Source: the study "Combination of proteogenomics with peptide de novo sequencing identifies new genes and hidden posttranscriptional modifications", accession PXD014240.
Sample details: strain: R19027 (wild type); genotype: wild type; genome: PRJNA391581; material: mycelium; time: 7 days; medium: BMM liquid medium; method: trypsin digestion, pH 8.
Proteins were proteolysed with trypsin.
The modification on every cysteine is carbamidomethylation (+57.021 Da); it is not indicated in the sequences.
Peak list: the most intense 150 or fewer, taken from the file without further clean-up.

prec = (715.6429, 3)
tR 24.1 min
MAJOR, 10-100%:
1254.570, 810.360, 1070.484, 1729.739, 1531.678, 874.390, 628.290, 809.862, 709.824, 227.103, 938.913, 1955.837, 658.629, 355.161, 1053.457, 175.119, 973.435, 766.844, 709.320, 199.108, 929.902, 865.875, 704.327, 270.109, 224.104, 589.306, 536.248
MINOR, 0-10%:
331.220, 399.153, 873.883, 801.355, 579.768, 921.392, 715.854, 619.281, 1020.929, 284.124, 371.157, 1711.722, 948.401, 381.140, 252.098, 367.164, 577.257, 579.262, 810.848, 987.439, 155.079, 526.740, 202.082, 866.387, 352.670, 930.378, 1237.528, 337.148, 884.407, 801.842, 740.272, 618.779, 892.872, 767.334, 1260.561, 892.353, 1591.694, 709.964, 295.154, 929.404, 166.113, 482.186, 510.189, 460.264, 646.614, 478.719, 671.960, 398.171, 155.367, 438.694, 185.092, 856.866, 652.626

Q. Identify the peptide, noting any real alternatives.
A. DGPEQSNYPSPPGDDEERR, 0.99

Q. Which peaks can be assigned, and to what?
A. 166.113 -> y2^2+; 175.119 -> y1; 185.092 -> int PS; 199.108 -> int PE-28; 202.082 -> int SN; 227.103 -> int PE; 252.098 -> b3-18; 270.109 -> b3; 284.124 -> int GPE; 295.154 -> y4^2+; 331.220 -> y2; 337.148 -> int PEQ-18; 352.670 -> y5^2+; 355.161 -> int PEQ; 371.157 -> a4; 381.140 -> b4-18; 399.153 -> b4; 438.694 -> y7^2+; 460.264 -> y3; 482.186 -> int PPGDD; 510.189 -> b5-17; 526.740 -> y9-18^2+; 579.262 -> y10^2+; 589.306 -> y4; 618.779 -> y11-18^2+; 619.281 -> y11-17^2+; 704.327 -> y5; 709.320 -> y12^2+; 709.964 -> precursor-17^3+; 801.355 -> y6-18; 809.862 -> y14^2+; 873.883 -> y15^2+; 929.404 -> y16-18^2+; 929.902 -> y16-17^2+; 973.435 -> y8; 1053.457 -> y9-17; 1070.484 -> y9; 1254.570 -> y11; 1531.678 -> y13; 1729.739 -> y15-17; 1955.837 -> y17-17

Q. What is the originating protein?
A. Zn(2)-C6 fungal-type domain-containing protein (SMACR_05375, A0A8S8ZCZ5), residues 11 to 29.

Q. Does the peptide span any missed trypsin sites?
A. 1, C-terminal to R18.

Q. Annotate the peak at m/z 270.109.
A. The peak at m/z 270.109 belongs to b3, i.e. the first 3 residues (DGP), charge 1+.

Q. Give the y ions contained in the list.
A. y1, y2, y3, y4, y5, y7, y8, y9, y10, y11, y12, y13, y14 and y15.